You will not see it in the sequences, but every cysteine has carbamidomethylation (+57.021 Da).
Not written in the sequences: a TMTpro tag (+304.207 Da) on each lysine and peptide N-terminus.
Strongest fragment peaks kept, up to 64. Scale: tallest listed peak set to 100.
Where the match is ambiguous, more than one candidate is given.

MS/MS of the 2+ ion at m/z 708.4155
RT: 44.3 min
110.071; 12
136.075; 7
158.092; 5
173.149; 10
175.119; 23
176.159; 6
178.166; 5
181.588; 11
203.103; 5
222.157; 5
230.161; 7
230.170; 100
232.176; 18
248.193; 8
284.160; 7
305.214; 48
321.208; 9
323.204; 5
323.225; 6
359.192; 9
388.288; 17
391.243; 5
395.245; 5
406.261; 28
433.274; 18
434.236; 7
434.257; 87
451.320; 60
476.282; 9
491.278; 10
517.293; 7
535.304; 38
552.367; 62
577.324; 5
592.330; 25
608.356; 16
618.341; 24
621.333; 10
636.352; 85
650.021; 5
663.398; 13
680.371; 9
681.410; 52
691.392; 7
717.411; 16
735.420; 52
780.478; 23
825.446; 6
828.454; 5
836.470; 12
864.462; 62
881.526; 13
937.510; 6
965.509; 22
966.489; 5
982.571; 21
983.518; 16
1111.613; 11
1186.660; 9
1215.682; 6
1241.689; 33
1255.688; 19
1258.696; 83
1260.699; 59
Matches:
1. ETTVETK: 99%
Modified residues: only the fixed ones
Chemical formula: C49[13C]14H108N10[15N]4O21
Share of listed intensity explained: 54%
Backbone bonds with an ion: 6 of 6
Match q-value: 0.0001
Taxon: Mus musculus
Measured neutral mass: 1414.816 Da
Order taken from the database: none
Assigned peaks:
mz,ion
203.10,internal TT
305.21,whole tag
406.26,a1
434.26,b1
451.32,y1
517.29,b2-H2O
535.30,b2
552.37,y2
608.36,a3
618.34,b3-H2O
636.35,b3
663.40,y3-H2O
681.41,y3
717.41,b4-H2O
735.42,b4
780.48,y4
836.47,a5
864.46,b5
881.53,y5
937.51,a6
965.51,b6
982.57,y6

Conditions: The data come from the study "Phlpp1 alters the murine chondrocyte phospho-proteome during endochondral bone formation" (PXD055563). The sample originates from Mus musculus. The sample: material: chondrocytes; extract: total protein (unenriched); fraction: 07. The protein sample was treated with trypsin for digestion. MS instrument: Orbitrap Fusion Lumos.